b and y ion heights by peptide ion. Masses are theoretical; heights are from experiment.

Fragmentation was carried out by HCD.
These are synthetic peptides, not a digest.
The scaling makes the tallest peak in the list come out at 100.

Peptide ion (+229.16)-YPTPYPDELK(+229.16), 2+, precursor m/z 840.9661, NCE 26
376.276 10 y1
393.234 100 b1
489.360 7 y2
545.803 6 y7^2+
591.334 22 b3
618.402 23 y3
644.853 24 y9^2+
830.482 24 y5
851.450 12 b5
1063.530 22 b7
1090.598 26 y7
1192.572 8 b8
1288.699 86 y9
1305.656 5 b9

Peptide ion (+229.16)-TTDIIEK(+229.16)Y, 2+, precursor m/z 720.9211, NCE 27
331.218 19 b1
432.266 8 b2
539.339 33 y2
547.292 100 b3
630.384 55 b7^2+
660.377 27 b4
668.382 29 y3
773.461 23 b5
781.466 26 y4
894.550 92 y5
902.503 36 b6
1009.577 19 y6
1110.624 30 y7

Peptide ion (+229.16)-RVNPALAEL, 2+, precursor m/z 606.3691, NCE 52
132.102 20 y1
348.721 100 b4^2+
384.240 47 b5^2+
386.271 22 b1
440.782 5 b6^2+
485.340 7 b2
599.383 16 b3
696.435 10 b4
767.473 10 b5
880.557 2 b6

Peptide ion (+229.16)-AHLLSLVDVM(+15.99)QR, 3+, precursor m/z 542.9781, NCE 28
175.119 3 y1
219.637 8 b2^2+
275.144 2 y4^2+
276.179 65 b3^2+
301.207 2 b1
303.178 5 y2
332.721 60 b4^2+
376.237 100 b5^2+
382.192 11 y6^2+
432.779 30 b6^2+
438.266 63 b2
438.734 4 y7^2+
450.213 13 y3
482.250 2 y8^2+
482.313 12 b7^2+
538.792 2 y9^2+
539.827 28 b8^2+
549.281 23 y4
551.350 54 b3
589.361 2 b9^2+
662.878 1 b10^2+
664.308 73 y5
664.434 14 b4
751.466 11 b5
763.377 54 y6
864.550 5 b6
876.461 14 y7
963.493 39 y8
1076.577 3 y9

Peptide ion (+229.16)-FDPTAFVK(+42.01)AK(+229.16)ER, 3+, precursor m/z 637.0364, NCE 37
175.119 24 y1
304.162 3 y2
366.732 3 y4^2+
377.239 11 b1
451.785 4 y5^2+
492.266 87 b2
501.319 4 y6^2+
574.853 5 y7^2+
589.318 2 b3
610.372 5 y8^2+
660.896 3 y9^2+
661.419 4 y3
690.366 5 b4
709.422 100 y10^2+
732.457 7 y4
761.403 16 b5
766.935 11 y11^2+
803.474 3 b10^2+
867.995 9 b11^2+
902.562 8 y5
908.472 10 b6
1001.630 4 y6
1007.540 4 b7
1148.699 3 y7
1219.736 2 y8
1320.784 1 y9
1417.836 1 y10

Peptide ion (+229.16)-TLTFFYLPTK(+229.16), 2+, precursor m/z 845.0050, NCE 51
331.218 100 b1
376.276 30 y1
444.302 58 b2
477.323 13 y2
545.350 72 b3
574.376 23 y3
687.460 3 y4
692.418 28 b4
839.486 7 b5

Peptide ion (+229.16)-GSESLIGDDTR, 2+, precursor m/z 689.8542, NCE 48
175.119 31 y1
276.167 100 y2
287.192 7 b1
374.224 7 b2
391.194 8 y3
503.266 17 b3
590.298 25 b4
703.382 8 b5
876.442 1 y8

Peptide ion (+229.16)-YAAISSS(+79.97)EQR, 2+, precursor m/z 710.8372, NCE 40
175.119 66 y1
303.178 100 y2
393.234 62 b1
432.220 10 y3
464.271 51 b2
535.308 97 b3
648.392 67 b4
735.424 46 b5
822.456 3 b6

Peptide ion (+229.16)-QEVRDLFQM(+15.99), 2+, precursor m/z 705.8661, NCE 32
166.053 26 y1
294.112 5 y2
358.229 21 b1
371.724 8 b4^2+
429.238 64 b5^2+
485.780 16 b6^2+
487.271 43 b2
559.314 38 b7^2+
586.340 14 b3
623.343 100 b8^2+
857.468 16 b5
924.461 11 y7
970.552 9 b6
1053.503 6 y8
1117.620 31 b7
1245.679 9 b8

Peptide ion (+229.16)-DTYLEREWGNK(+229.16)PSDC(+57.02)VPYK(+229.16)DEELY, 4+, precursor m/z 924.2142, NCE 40
182.081 16 y1
295.165 8 y2
345.197 69 b1
446.245 26 b2
504.272 18 b6^2+
568.793 7 b7^2+
609.308 36 b3
617.665 5 b11^3+
643.329 2 y8^2+
650.016 2 b12^3+
679.026 6 b13^3+
690.343 4 b9^2+
717.369 100 b14^3+
722.392 26 b4
747.365 8 b10^2+
770.712 19 b15^3+
803.735 7 b16^3+
851.435 21 b5
853.426 5 y17^3+
925.994 6 b11^2+
948.474 5 y19^3+
974.520 2 b12^2+
991.488 24 y20^3+
1007.536 5 b6
1009.526 2 b19^3+
1025.535 11 y6
1075.550 19 b14^2+
1136.578 3 b7
1155.565 4 b15^2+
1188.599 6 y7
1285.651 26 y8
1493.722 5 b10
1544.750 4 y10

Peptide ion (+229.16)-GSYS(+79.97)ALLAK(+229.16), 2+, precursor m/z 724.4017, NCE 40
287.192 20 b1
374.224 33 b2
376.276 100 y1
447.313 56 y2
537.287 22 b3
560.397 40 y3
673.481 18 y4
744.518 14 y5

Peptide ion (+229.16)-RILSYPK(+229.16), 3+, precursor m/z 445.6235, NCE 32
193.639 6 b1^2+
237.168 41 y2^2+
250.181 4 b2^2+
306.723 5 b3^2+
318.700 2 y3^2+
350.239 16 b4^2+
376.276 34 y1
386.271 3 b1
431.771 18 b5^2+
473.328 100 y2
480.297 4 b6^2+
612.439 2 b3
636.392 9 y3
699.471 9 b4
723.424 6 y4
836.508 3 y5
862.535 8 b5
949.592 2 y6

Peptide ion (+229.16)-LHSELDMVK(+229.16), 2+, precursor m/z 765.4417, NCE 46
343.254 100 b1
376.276 77 y1
475.344 16 y2
480.313 34 b2
567.345 17 b3
606.385 24 y3
696.388 18 b4
721.412 10 y4
924.499 20 b6
1050.570 4 y7
1055.539 4 b7